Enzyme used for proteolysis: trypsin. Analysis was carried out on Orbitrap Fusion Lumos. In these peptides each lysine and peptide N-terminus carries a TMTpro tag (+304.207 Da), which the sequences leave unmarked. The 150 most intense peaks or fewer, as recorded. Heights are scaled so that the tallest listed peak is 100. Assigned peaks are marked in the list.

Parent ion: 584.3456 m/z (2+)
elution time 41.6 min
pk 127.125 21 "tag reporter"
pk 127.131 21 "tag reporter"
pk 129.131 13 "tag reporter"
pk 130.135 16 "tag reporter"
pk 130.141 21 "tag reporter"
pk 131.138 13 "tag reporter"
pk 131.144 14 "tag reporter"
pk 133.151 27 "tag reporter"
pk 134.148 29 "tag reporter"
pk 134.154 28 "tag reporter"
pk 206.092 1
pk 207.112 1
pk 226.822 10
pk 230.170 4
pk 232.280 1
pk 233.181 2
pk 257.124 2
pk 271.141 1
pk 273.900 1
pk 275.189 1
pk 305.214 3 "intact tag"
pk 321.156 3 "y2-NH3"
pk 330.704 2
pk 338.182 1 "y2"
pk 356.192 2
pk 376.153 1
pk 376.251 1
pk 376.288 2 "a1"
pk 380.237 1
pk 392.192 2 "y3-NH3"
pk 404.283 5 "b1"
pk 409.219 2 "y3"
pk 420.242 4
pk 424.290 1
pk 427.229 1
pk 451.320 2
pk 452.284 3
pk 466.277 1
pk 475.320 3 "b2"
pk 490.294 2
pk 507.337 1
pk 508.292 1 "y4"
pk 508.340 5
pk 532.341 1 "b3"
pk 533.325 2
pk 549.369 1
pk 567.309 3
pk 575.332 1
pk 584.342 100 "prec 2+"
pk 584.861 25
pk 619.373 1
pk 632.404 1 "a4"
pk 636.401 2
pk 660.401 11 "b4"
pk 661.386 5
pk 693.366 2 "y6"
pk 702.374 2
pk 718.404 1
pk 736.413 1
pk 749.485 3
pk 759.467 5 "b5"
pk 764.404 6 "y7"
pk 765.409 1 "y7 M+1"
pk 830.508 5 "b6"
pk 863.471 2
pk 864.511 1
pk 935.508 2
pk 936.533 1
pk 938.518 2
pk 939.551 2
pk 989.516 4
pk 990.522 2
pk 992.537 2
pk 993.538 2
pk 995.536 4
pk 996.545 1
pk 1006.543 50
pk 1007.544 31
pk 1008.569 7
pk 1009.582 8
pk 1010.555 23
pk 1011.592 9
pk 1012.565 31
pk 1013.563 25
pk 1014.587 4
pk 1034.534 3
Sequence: VAGQVAYR - 0.99
PTMs: only the fixed ones | Elemental formula: C46[13C]7H87N13[15N]2O14 | Calculated monoisotopic mass: 1166.6732 Da | Precursor mass error: +2.9 ppm | Explained intensity: 53% | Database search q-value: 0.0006 | Neutral mass: 1166.677 Da | Order not shown by the fragments: Y7-R8